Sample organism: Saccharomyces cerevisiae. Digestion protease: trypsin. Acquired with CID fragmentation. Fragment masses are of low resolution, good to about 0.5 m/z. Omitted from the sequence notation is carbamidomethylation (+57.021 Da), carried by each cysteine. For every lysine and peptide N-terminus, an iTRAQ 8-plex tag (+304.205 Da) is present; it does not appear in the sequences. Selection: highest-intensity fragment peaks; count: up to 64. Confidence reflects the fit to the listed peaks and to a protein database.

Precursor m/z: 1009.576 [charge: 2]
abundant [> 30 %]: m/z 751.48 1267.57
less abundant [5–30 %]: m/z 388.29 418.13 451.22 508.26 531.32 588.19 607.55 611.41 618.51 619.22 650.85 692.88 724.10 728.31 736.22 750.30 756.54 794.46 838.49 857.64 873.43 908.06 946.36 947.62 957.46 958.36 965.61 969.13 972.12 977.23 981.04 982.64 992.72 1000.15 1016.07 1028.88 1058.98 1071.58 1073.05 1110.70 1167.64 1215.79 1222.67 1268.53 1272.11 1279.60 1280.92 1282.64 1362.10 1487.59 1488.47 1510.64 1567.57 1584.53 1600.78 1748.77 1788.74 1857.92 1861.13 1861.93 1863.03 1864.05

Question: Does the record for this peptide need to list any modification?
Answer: No modification to report.

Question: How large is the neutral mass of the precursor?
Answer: 2017.137 Da = 2 × (m/z − 1.00728).

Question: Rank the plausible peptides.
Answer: LLGYPVYGDEVGK
Certainty: 99%

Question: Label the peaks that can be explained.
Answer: 418.13 -> b1, 451.22 -> y1, 508.26 -> y2, 531.32 -> b2, 588.19 -> b3, 607.55 -> y3, 736.22 -> y4, 751.48 -> b4, 947.62 -> b6, 1071.58 -> y7, 1110.70 -> b7, 1167.64 -> b8, 1267.57 -> y9, 1268.53 -> y9 isotope, 1282.64 -> b9, 1487.59 -> y11, 1488.47 -> y11 isotope, 1510.64 -> b11, 1567.57 -> b12, 1600.78 -> y12

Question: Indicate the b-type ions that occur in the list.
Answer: b1, b2, b3, b4, b6, b7, b8, b9, b11 and b12.

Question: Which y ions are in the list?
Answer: y1, y2, y3, y4, y7, y9, y11 and y12.